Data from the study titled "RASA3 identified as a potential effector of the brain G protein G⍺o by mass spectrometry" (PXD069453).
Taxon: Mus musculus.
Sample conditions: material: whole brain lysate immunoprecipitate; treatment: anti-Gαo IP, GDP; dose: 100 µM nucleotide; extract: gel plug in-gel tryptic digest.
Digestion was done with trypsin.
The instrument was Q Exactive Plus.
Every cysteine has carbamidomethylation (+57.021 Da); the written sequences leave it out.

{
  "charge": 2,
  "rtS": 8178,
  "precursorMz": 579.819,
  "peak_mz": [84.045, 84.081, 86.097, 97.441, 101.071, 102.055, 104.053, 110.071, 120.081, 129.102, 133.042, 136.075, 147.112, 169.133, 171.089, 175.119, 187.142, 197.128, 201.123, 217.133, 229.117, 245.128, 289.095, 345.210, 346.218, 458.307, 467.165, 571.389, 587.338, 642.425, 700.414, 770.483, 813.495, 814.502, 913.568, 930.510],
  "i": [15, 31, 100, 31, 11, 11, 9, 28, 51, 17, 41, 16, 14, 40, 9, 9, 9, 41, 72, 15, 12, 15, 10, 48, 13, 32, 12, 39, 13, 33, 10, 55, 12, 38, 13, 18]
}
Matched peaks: 175.119 -> y1, 458.307 -> y4, 571.389 -> y5, 642.425 -> y6, 770.483 -> y7, 930.510 -> y8, 229.117 -> b2, 201.123 -> a2, 84.045 -> imm Q-NH3, 86.097 -> imm L/I, 101.071 -> imm Q, 133.042 -> imm C(cam)
First choice: DLCQALAVLR
Estimated confidence: firm
Next best: nothing close
Chemical formula: C49H87N15O15S; Monoisotopic mass: 1157.6227 Da; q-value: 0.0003; Organism: Mus musculus; Neutral mass: 1157.623 Da